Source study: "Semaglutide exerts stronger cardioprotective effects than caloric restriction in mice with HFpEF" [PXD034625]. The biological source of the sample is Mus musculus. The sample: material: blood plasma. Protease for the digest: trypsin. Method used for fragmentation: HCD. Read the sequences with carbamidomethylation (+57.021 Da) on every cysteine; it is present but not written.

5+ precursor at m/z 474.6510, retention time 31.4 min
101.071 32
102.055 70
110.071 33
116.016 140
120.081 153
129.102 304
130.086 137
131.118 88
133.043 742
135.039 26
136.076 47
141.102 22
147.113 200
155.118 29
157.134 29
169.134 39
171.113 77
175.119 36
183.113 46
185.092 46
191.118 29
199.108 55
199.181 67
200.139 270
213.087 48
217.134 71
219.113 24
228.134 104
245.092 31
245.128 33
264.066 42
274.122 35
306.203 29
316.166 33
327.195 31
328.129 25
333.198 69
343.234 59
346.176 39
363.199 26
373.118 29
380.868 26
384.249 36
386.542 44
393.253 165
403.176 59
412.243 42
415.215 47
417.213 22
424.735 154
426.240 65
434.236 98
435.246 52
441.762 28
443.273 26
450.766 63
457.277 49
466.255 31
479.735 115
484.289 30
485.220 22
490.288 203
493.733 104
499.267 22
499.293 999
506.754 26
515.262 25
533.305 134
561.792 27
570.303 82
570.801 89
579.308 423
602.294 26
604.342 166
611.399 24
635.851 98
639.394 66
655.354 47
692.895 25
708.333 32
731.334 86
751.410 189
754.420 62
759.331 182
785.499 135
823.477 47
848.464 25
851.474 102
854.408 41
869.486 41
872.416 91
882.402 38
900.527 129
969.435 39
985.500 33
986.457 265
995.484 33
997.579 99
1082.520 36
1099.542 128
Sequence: NLKQED(-18.01)FELLCPDGTRKPVK
How sure: weak
Alternative assignments: NLKQEDFE(-18.01)LLCPDGTRKPVK (very weak); NLKQE(-18.01)DFELLCPDGTRKPVK (very weak)
These differ only in where the modification sits.
Precursor neutral mass: 2368.219 Da
Annotated peaks (top candidate): 101.071 imm. Q; 102.055 imm. E; 120.081 imm. F; 129.102 y1-H2O; 130.086 y1-NH3; 133.043 imm. C(cam); 147.113 y1; 185.092 int(PD-CO); 200.139 a2; 213.087 int(PD); 228.134 b2; 245.092 int(D(-18.01)F); 274.122 int(LC); 333.198 y9(3+); 343.234 y3; 373.118 int(CPD); 384.249 y7-H2O(2+); 386.542 y10(3+); 393.253 y7(2+); 441.762 y8-H2O(2+); 443.273 int(GTRK); 450.766 y8(2+); 484.289 b4; 485.220 b8-NH3(2+); 490.288 y9-H2O(2+); 493.733 b8(2+); 499.293 y9(2+); 570.303 y10-H2O(2+); 570.801 y10-NH3(2+); 579.308 y10(2+); 635.851 y11(2+); 655.354 int(PDGTRK); 785.499 y7; 900.527 y8; 969.435 b8-NH3; 986.457 b8; 997.579 y9; 1082.520 b9-NH3; 1099.542 b9